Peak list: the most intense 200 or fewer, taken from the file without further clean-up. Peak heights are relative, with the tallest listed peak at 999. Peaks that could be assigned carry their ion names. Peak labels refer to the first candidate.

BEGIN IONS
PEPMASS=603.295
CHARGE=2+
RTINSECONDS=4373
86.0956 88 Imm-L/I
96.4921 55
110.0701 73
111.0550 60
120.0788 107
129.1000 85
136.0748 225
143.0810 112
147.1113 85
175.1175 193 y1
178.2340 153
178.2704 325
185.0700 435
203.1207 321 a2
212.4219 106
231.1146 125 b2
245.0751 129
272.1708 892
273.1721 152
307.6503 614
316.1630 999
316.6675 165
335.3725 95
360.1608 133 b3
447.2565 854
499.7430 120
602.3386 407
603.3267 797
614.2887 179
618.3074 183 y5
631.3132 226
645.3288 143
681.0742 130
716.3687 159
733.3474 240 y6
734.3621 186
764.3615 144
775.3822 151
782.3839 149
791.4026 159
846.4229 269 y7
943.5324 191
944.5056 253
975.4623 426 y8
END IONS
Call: VMELDESINR (prob. 80%)
Observed mass: 1204.575 Da

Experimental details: Proteins were proteolysed with trypsin. Dissociation method: HCD.